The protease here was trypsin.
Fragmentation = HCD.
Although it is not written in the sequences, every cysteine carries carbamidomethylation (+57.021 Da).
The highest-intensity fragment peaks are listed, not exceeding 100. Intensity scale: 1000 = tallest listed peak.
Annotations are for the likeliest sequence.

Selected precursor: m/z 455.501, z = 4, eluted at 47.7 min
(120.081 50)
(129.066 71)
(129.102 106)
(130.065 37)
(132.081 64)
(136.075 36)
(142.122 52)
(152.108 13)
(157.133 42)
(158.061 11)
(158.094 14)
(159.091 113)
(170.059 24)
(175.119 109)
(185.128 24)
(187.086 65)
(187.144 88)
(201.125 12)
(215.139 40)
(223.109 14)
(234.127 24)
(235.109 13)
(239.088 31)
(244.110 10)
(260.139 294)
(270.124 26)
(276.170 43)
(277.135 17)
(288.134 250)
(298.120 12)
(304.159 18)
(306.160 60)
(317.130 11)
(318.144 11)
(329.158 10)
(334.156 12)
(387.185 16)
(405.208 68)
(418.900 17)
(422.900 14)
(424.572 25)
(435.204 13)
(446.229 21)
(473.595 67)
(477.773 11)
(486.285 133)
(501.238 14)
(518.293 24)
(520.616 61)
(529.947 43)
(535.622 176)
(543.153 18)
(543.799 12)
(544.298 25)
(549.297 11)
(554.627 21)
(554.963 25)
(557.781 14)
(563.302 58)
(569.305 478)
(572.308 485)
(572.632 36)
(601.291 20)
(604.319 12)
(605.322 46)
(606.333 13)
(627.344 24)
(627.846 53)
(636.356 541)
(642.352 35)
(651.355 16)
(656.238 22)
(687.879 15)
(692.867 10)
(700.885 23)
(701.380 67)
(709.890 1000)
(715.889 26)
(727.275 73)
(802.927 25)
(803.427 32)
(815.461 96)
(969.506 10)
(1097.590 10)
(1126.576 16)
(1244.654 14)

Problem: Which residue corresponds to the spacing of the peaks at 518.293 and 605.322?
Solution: Difference 87.029, in line with serine (S) (residue mass 87.032).

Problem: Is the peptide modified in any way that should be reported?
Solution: No, there is none to report.

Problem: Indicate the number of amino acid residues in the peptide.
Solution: The peptide is 15 residues long.

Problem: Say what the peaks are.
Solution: {"y1": 175.119, "y2": 304.159, "y3": 405.208, "y4": 518.293, "y5": 605.322, "y7": 815.461, "y8++": 486.285, "y9++": 543.799, "y10++": 572.308, "y11++": 636.356, "y11+++": 424.572, "y12++": 709.890, "y12+++": 473.595, "y13++": 802.927, "y13+++": 535.622, "y14+++": 569.305, "b2": 215.139, "b11++": 651.355, "y1-NH3": 158.094, "y6-NH3": 701.380, "y8-NH3++": 477.773, "y10-NH3": 1126.576, "y10-H2O++": 563.302, "y11-H2O++": 627.344, "y11-NH3++": 627.846, "y12-H2O++": 700.885, "b11-H2O++": 642.352, "a2": 187.144, "internal LS": 201.125, "internal TW-CO": 260.139, "internal TW-H2O": 270.124, "internal FK": 276.170, "internal TW": 288.134, "internal WF-CO": 306.160, "internal GDR": 329.158, "internal WF": 334.156, "internal TWF": 435.204, "imm(F)": 120.081, "imm(W)": 159.091, "y13++ iso1": 803.427}

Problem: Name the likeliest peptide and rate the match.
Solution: ITWFKGDRPLSLTER [99%]

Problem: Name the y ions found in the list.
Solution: y1, y2, y3, y4, y5, y7, y8, y9, y10, y11, y12, y13 and y14.